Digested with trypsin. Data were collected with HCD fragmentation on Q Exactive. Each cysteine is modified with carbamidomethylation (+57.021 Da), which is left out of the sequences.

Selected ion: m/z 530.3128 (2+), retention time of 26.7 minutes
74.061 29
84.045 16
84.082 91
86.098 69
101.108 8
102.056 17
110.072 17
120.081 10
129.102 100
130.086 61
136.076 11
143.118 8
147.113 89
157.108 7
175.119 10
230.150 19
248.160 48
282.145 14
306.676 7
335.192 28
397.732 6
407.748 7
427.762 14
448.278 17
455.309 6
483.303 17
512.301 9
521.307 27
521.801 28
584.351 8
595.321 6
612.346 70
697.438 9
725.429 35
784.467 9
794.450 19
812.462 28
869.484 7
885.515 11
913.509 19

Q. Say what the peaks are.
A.
m/z 147.113: y1 +K
m/z 248.160: y2 +T
m/z 335.192: y3 +S
m/z 448.278: y4 +L
m/z 483.303: b4
m/z 612.346: b5 +E
m/z 306.676: b5++
m/z 725.429: b6 +L
m/z 812.462: b7 +S
m/z 913.509: b8 +T
m/z 129.102: y1-H2O
m/z 130.086: y1-NH3
m/z 230.150: y2-H2O
m/z 595.321: b5-NH3
m/z 794.450: b7-H2O
m/z 397.732: b7-H2O++
m/z 455.309: a4
m/z 584.351: a5
m/z 697.438: a6
m/z 784.467: a7
m/z 885.515: a8
m/z 521.307: p-H2O++
m/z 521.801: p-NH3++
m/z 74.061: imm. T
m/z 84.045: imm. E-H2O
m/z 84.082: imm. K-NH3
m/z 86.098: imm. L/I
m/z 101.108: imm. K
m/z 102.056: imm. E

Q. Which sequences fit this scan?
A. RINVELSTK, 99%

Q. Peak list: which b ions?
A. b4, b5, b6, b7 and b8.

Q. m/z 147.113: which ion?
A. The identity of the m/z 147.113 peak is y1: the last residue (K), charge 1+.

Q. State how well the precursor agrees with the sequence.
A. The deviation from the calculated m/z of 530.3115 is +2.5 ppm.